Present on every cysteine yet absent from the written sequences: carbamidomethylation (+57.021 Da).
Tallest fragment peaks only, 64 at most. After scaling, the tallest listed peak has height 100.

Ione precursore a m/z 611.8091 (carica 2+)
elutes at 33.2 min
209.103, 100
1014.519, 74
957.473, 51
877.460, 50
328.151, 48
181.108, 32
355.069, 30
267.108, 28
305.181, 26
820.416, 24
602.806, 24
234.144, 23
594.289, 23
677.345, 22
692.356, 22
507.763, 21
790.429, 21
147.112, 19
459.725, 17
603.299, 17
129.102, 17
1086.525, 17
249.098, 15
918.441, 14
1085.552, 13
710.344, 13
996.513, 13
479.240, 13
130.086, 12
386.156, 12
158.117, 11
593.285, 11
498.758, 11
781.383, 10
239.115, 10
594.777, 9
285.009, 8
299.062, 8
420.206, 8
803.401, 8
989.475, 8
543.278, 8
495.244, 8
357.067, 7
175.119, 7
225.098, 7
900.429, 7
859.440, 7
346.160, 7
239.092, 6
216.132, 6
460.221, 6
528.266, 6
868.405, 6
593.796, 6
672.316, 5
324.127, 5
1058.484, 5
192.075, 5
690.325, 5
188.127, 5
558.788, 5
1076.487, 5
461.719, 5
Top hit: HAHSLGSLDASK 99%
Modifications: none
Formula: C51H83N17O18
Calculated mass: 1221.6102 Da
Precursor mass error: -5.4 ppm
Matched intensity: 62%
Cleavages seen: 11 of 11
Order taken from the database: none
Labelled peaks:
- 147.112: y1 +K
- 234.144: y2 +S
- 305.181: y3 +A
- 420.206: y4 +D
- 677.345: y7 +GSL
- 790.429: y8 +L
- 877.460: y9 +S
- 1014.519: y10 +H
- 507.763: y10^2+
- 1085.552: y11 +A
- 543.278: y11^2+
- 209.103: b2 +HA
- 346.160: b3 +H
- 603.299: b6 +SLG
- 690.325: b7 +S
- 918.441: b9 +LD
- 459.725: b9^2+
- 989.475: b10 +A
- 495.244: b10^2+
- 129.102: y1-H2O
- 130.086: y1-NH3
- 216.132: y2-H2O
- 859.440: y9-H2O
- 996.513: y10-H2O
- 498.758: y10-H2O^2+
- 328.151: b3-H2O
- 528.266: b5-H2O
- 672.316: b7-H2O
- 900.429: b9-H2O
- 181.108: a2
- 602.806: precursor-H2O^2+
- 225.098: int(HS)

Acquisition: Sample: Homo sapiens. Sample details: run type: fraction series; strain: HEK293; material: cells; dose: 250 µg peptide; fraction: 06. Fragmented using HCD.